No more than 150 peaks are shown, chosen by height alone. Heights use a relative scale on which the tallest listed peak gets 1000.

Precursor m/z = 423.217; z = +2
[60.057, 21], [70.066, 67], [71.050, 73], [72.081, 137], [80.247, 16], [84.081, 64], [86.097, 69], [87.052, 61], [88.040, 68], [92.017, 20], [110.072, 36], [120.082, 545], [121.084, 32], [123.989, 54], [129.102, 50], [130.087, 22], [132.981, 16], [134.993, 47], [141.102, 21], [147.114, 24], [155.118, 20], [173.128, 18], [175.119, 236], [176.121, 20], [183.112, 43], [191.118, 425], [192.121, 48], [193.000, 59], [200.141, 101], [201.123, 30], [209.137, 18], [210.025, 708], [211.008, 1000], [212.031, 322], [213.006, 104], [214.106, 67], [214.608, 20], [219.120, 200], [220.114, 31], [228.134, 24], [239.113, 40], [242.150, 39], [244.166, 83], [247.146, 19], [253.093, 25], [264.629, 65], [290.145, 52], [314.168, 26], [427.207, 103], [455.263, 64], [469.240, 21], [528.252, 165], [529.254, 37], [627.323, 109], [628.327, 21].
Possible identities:
1) AFVTHDR, probability 98%
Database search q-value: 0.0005; Protein: Phosphate-specific transport system accessory protein PhoU (SPD_1227, A0A0H2ZMB2); Protein positions: 34-40; Protein's organism: Streptococcus pneumoniae; Precursor neutral mass: 844.419 Da; Order not fixed by the main ion series: A1-F2
Assigned peaks: 175.12 is y1 | 290.15 is y2 | 427.21 is y3 | 528.25 is y4 | 264.63 is y4^2 | 627.32 is y5 | 314.17 is y5^2 | 191.12 is a2 | 72.08 is imm V | 88.04 is imm D | 110.07 is imm H | 120.08 is imm F | 121.08 is imm F iso1 | 176.12 is y1 iso1 | 192.12 is a2 iso1 | 529.25 is y4 iso1 | 628.33 is y5 iso1

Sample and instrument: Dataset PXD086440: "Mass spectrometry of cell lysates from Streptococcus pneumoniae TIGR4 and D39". Organisms in this study: Streptococcus pneumoniae TIGR4 and Streptococcus pneumoniae D39. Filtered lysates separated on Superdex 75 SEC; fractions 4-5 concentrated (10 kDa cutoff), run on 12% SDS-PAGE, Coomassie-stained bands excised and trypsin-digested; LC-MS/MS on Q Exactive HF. Recorded for this sample: strain: TIGR4; genotype: wild type; material: cell lysate; extract: size-exclusion fractions 4-5, >10 kDa, SDS-PAGE band. Peptides were generated by digestion with trypsin. Spectra from Q Exactive HF.